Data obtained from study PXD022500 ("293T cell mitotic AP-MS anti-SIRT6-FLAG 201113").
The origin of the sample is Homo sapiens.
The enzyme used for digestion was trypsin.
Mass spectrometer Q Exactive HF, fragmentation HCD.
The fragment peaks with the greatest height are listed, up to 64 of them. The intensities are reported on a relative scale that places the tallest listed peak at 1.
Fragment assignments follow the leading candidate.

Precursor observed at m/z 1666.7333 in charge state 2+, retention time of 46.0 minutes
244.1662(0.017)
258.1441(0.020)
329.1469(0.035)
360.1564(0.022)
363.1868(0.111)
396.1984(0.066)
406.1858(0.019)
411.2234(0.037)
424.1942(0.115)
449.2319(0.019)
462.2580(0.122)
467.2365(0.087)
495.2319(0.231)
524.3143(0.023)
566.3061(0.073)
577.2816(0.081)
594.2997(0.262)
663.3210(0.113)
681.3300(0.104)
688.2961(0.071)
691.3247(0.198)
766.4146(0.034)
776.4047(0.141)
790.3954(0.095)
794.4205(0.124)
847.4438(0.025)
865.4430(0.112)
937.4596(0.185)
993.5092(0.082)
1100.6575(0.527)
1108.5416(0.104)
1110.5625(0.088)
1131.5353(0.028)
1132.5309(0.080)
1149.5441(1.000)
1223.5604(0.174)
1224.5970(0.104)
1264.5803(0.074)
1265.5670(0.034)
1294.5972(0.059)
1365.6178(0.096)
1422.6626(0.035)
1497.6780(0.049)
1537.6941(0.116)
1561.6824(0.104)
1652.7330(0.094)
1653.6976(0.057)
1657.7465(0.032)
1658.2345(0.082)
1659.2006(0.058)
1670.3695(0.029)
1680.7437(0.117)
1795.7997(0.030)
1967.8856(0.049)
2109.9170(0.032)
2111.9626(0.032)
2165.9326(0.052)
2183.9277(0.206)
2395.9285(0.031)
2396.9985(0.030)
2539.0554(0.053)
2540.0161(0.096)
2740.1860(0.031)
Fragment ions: 363.1868 [y3 +SEK] | 462.2580 [y4 +V] | 577.2816 [y5 +D] | 691.3247 [y6 +N] | 790.3954 [y7 +V] | 937.4596 [y8 +F] | 1149.5441 [y10 +PD] | 1264.5803 [y11 +D] | 1365.6178 [y12 +T] | 1680.7437 [y14 +WE] | 1795.7997 [y15 +D] | 2109.9170 [y19] | 2539.0554 [y23] | 424.1942 [b5] | 495.2319 [b6 +A] | 594.2997 [b7 +V] | 681.3300 [b8 +S] | 794.4205 [b9 +I] | 865.4430 [b10 +A] | 993.5092 [b11 +Q] | 1108.5416 [b12 +D] | 1223.5604 [b13 +D] | 1294.5972 [b14 +A] | 1422.6626 [b16 +GA] | 1537.6941 [b17 +D] | 1652.7330 [b18 +D] | 2183.9277 [b22] | 258.1441 [y2-H2O] | 1131.5353 [y10-H2O] | 1132.5309 [y10-NH3] | 406.1858 [b5-H2O] | 663.3210 [b8-H2O] | 776.4047 [b9-H2O] | 847.4438 [b10-H2O] | 2165.9326 [b22-H2O] | 396.1984 [a5] | 467.2365 [a6] | 566.3061 [a7] | 1657.7465 [precursor-H2O++] | 1658.2345 [precursor-NH3++] | 329.1469 [int(VND)] | 360.1564 [int(PDF)] | 688.2961 [int(PDFVND)]
Peptide call: ASAGHAVSIAQDDAGADDWETDPDFVNDVSEK
Match probability: 99%
Chemical formula: C140H206N38O57 | Precursor error: +3.9 ppm | Source protein: Src substrate cortactin (CTTN, Q14247)